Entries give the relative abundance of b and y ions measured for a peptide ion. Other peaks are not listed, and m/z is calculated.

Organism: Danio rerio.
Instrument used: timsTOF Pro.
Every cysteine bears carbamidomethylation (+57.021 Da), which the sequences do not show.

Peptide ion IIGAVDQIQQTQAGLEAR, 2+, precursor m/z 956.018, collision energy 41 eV
227.175 634 b2
284.197 666 b3
355.234 698 b4
375.199 999 y3
454.302 376 b5
488.283 473 y4
545.304 859 y5
569.329 698 b6
616.341 752 y6
697.388 666 b7
744.400 322 y7
810.472 376 b8
845.448 247 y8
938.531 258 b9
973.506 107 y9
1066.589 376 b10
1101.565 451 y10
1214.649 107 y11
1295.695 97 b12
1457.734 290 y13

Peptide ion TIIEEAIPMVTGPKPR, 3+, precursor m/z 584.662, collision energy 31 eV
215.139 258 b2
272.172 314 y2
277.674 275 y5 2+
328.198 118 y6 2+
328.223 376 b3
377.732 443 y7 2+
400.267 129 y3
443.252 286 y8 2+
457.266 112 b4
491.779 999 y9 2+
497.319 517 y4
548.321 550 y10 2+
554.341 230 y5
583.839 314 y11 2+
586.308 112 b5
648.361 427 y12 2+
655.389 247 y6
657.345 213 b6
712.882 404 y13 2+
754.457 146 y7
769.424 376 y14 2+
770.429 236 b7
885.497 56 y8
982.550 286 y9
1095.634 79 y10
1166.671 208 y11

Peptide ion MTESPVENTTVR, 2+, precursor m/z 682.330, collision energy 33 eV
362.138 999 b3
449.170 220 b4
476.283 999 y4
546.223 739 b5
590.326 200 y5
645.291 260 b6
719.368 200 y6
774.334 919 b7
818.437 999 y7
915.489 500 y8
989.424 839 b9
1002.521 759 y9
1090.472 500 b10
1131.564 659 y10

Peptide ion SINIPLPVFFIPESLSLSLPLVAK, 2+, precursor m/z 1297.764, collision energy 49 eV
315.166 999 b3
317.218 319 y3
428.250 916 b4
525.303 201 b5
527.355 378 y5
638.387 242 b6
640.439 278 y6
727.471 59 y7
834.508 136 b8
840.555 65 y8
927.587 171 y9
981.577 213 b9
1040.671 225 y10
1128.645 65 b10
1353.799 130 y13

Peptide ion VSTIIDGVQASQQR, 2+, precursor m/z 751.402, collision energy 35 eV
288.155 451 b3
303.178 423 y2
401.239 999 b4
431.236 788 y3
514.324 577 b5
518.268 634 y4
589.305 413 y5
629.350 135 b6
686.372 250 b7
717.364 432 y6
785.440 567 b8
816.432 106 y7
873.454 451 y8
913.499 106 b9
984.536 547 b10
988.481 692 y9
1101.565 355 y10
1214.649 96 y11

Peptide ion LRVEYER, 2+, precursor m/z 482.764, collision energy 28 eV
270.192 468 b2
304.162 281 y2
467.225 749 y3
498.303 818 b4
596.267 487 y4
661.367 400 b5
695.336 999 y5
790.409 287 b6

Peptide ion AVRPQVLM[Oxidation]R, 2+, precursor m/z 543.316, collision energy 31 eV
327.214 999 b3
424.267 474 b4
435.238 221 y3
534.307 389 y4
552.325 753 b5
651.394 571 b6
662.365 292 y5
759.418 292 y6
764.478 331 b7
911.513 279 b8

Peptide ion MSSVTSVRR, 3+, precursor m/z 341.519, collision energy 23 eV
309.688 749 y5 2+
331.220 80 y2
359.222 999 y6 2+
402.738 580 y7 2+
430.288 170 y3
446.254 651 y8 2+
517.320 562 y4
618.368 482 y5
717.437 205 y6
804.469 241 y7